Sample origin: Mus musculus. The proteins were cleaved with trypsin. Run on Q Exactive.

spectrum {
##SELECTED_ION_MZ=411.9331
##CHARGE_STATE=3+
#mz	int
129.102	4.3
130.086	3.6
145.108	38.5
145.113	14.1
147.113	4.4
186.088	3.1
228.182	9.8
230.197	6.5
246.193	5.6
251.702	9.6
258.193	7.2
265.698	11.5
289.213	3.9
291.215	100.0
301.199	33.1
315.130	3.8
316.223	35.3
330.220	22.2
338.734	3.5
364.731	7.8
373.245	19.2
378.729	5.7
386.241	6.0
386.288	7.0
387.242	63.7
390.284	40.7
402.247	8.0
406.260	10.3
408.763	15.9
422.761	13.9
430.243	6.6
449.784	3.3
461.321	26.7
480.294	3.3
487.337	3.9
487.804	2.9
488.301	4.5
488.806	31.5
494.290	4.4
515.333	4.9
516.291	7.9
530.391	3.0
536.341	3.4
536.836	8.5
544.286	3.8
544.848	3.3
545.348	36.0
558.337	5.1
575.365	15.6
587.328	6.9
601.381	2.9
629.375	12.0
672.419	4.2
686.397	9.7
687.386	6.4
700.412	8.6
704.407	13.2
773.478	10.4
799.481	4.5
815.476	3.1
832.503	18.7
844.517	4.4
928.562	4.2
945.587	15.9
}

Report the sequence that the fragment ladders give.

The precursor is at m/z 411.9331, its charge is 3+, and its neutral mass is 1232.777 Da.

Reading the y ions from the C-terminus, with water plus a proton (19.018) as the start:
y1 291.215: +272.197 = K(+144.10)
y2 390.284: +99.069 = V
y3 461.321: +71.037 = A
y4 575.365: +114.044 = N
y5 704.407: +129.042 = E
Subtracting the last y ion from MH+: 529.38 = tentatively K(+144.10) + L/I, after taking off the terminal +144.10, order unknown

The b ions, taken from the N-terminus, build up from a proton (1.007):
b1 258.193: +257.186 = L/I with the terminal +144.10
b2 530.391: +272.198 = K(+144.10)
b4 773.478: +243.087 = tentatively D + Q, or E + N, or G + W, order unknown
b5 844.517: +71.039 = A
What remains between the final b ion and the whole peptide (MH+, less water)? 371.26 = tentatively K(+144.10) + V, order unknown

Calculated mass 1232.782 Da; matched peptide [iTRAQ4plex]-IK[iTRAQ4plex]ENAVK[iTRAQ4plex]. The ladders do not distinguish L from I.

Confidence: very strong, 99%
Fragment ions: cleaved tag at 145.11 | internal NA at 186.09 | a1 at 230.20 | b1 at 258.19 | b2^2 at 265.70 | y1 at 291.22 | internal ENA at 315.13 | b3^2 at 330.22 | b4-NH3^2 at 378.73 | b4^2 at 387.24 | y2 at 390.28 | internal K[iTRAQ4plex]E at 402.25 | prec-NH3^3 at 406.26 | b5^2 at 422.76 | y3 at 461.32 | y6-NH3^2 at 480.29 | y6^2 at 488.81 | internal K[iTRAQ4plex]EN at 516.29 | b2 at 530.39 | y4-NH3 at 558.34 | y4 at 575.37 | internal K[iTRAQ4plex]ENA at 587.33 | y5-H2O at 686.40 | y5-NH3 at 687.39 | y5 at 704.41 | b4 at 773.48 | b5 at 844.52